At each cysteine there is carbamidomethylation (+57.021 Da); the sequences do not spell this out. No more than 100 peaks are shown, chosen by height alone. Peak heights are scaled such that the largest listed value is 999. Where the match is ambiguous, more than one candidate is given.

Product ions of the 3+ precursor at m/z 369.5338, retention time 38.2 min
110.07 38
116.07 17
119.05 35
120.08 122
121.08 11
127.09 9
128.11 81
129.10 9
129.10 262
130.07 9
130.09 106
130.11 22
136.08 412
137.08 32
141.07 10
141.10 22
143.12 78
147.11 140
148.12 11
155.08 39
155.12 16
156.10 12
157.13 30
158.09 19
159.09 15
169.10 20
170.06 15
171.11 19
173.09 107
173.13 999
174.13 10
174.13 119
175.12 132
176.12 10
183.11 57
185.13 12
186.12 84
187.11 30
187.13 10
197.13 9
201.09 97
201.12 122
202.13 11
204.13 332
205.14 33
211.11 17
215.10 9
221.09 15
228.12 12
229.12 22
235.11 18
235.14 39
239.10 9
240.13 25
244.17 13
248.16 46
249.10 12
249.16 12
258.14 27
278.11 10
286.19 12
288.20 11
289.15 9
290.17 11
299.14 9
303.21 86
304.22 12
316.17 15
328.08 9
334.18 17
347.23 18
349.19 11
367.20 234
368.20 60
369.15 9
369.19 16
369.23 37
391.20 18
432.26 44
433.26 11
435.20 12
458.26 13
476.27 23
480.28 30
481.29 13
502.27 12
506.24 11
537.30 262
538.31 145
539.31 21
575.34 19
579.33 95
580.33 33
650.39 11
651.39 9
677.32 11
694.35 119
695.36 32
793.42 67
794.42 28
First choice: IAEVDFEKR, 0.99
PTMs: none
Monoisotopic mass: 1105.5768 Da
Cleavages seen: 7 of 8
Protein match: DnaJ homolog subfamily C member 7 (Dnajc7, Q9QYI3)
Position in protein: 148-156
Neutral mass: 1105.580 Da
Peak annotations: 120.08: immonium F; 121.08: immonium F+i; 157.13: a2; 158.09: y1-17; 175.12: y1; 176.12: y1+i; 185.13: b2; 286.19: y2-17; 290.17: y4(2+); 303.21: y2; 304.22: y2+i; 432.26: y3; 433.26: y3+i; 579.33: y4; 580.33: y4+i; 677.32: y5-17; 694.35: y5; 695.36: y5+i; 793.42: y6; 794.42: y6+i

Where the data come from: Sample organism: Mus musculus. Experimental condition: strain: C57BL/6J; material: isolated lung alveolar type 2 cells; genotype: wild type (WT/CreERT). The protease here was trypsin. Peptides were fragmented with HCD and the spectra were recorded on Q Exactive HF.